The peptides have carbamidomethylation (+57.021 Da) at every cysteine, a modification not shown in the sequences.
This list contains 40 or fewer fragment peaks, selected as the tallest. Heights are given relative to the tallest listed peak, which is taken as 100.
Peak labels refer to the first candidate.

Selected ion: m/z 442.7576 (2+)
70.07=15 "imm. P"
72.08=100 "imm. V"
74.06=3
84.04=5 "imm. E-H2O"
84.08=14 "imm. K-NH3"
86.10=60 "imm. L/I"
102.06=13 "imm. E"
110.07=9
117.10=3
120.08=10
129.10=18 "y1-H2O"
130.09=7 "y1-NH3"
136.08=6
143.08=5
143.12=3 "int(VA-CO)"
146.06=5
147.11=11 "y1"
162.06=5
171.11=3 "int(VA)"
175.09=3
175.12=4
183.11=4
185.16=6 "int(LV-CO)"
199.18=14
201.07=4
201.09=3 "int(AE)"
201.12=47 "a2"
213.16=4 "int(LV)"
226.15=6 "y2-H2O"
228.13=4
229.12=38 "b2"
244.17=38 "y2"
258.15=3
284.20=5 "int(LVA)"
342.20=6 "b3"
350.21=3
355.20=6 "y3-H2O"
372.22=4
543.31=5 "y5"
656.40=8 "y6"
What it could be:
#1 VELVAEPK (0.99)
Mods: none; Molecular formula: C40H69N9O13; Precursor error: -0.9 ppm; Intensity explained: 83%; Bond coverage: 4 of 7; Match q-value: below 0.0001; Protein: Gamma-glutamyl phosphate reductase (proA, B6EIF2); Taxon: Aliivibrio salmonicida; Precursor neutral mass: 883.501 Da; Order taken from the database: V1-E2, V4-E6

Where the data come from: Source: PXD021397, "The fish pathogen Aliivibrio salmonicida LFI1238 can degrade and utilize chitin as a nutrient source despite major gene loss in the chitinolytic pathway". The sample is from Aliivibrio salmonicida LFI1238. Cleaved with trypsin. Spectra from Q Exactive, fragmentation method HCD.